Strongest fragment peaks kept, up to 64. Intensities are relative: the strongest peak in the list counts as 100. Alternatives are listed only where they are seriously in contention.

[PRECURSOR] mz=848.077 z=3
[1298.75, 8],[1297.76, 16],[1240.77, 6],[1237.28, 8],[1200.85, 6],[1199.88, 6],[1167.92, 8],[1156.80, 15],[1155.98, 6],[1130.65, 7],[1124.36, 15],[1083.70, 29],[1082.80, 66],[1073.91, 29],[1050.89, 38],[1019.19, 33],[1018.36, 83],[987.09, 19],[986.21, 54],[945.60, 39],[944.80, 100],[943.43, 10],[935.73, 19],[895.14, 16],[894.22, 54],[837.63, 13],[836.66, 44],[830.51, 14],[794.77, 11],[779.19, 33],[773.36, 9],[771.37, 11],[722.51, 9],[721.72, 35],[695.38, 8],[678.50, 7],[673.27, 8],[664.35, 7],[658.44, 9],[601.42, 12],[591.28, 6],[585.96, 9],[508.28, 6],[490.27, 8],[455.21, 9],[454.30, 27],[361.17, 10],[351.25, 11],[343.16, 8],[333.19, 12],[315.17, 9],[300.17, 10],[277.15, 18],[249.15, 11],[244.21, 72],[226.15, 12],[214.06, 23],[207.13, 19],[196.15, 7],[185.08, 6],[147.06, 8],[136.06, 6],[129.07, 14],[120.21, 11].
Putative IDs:
1) GSSFEM[Oxidation]TDDDSAIRALTQFPLPK - 0.99
Modifications: oxidation on M6; Share of listed intensity explained: 63%; Protein: ATP-dependent RNA helicase DHX30 (DHX30, Q7L2E3); Taxon: Homo sapiens; Measured neutral mass: 2541.209 Da; Stretches of unproven order: G1-S2, S11-A15, T17-Q18, P20-L21
Fragment matches: immonium F at 120.21, y1-18 at 129.07, y1 at 147.06, b3-18 at 214.06, y2-18 at 226.15, y2 at 244.21, a4 at 351.25, b4-18 at 361.17, y4 at 454.30, y4 isotope at 455.21, b5-18 at 490.27, b5 at 508.28, y10^2+ or b11-18^2+ at 585.96, y5 at 601.42, y13^2+ at 721.72, y20^3+ at 771.37, y14^2+ at 779.19, y7 at 830.51, y15^2+ at 836.66, y16^2+ at 894.22, y17-18^2+ at 935.73, y8 at 943.43, y17^2+ at 944.80, b9 at 986.21, b9 isotope at 987.09, y18^2+ at 1018.36, y19^2+ at 1082.80, y20^2+ at 1155.98, y21^2+ at 1199.88

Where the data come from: The analysed material came from Homo sapiens. Recorded for this sample: strain: HEK293T; material: cells; extract: GFP-Trap immunoprecipitate, on-bead tryptic digest. The proteins underwent trypsin digestion. The instrument was Orbitrap Fusion, and the fragmentation method was HCD. Fragment m/z values are accurate only to about 0.5.